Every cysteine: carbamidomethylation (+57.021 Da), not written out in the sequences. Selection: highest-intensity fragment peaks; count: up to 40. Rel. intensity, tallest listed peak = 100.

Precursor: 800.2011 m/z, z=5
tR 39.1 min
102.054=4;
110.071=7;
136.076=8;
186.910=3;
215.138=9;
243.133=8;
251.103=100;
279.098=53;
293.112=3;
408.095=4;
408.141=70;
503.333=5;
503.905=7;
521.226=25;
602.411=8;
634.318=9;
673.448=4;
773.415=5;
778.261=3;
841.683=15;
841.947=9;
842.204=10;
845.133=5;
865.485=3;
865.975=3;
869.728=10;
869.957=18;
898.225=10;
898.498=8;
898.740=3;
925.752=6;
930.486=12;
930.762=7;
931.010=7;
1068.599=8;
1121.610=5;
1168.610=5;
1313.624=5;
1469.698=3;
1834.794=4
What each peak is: 503.333 y4, 602.411 y5, 673.448 y6, 865.485 y15 2+, 279.098 b2, 408.141 b3, 521.226 b4, 634.318 b5, 251.103 a2, 215.138 internal EL-CO, 243.133 internal EL, 102.054 immonium E, 110.071 immonium H, 136.076 immonium Y
Ranked matches: {"DYELLCLDGTRKPVEEYAN(deam)CHLARAPNHAVVTRK": "20%", "DYELLCLDGTRKPVEEYANCHLARAPN(deam)HAVVTRK": "20%", "DYELLCLDGTRKPVEEYANCHLARAPNHAVVTRK picked at isotope +1": "15%", "anything else": "45%"}
Measured neutral mass: 3995.969 Da

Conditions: The sample analysed here came from Homo sapiens. The digesting enzyme was trypsin. Method used for fragmentation: HCD.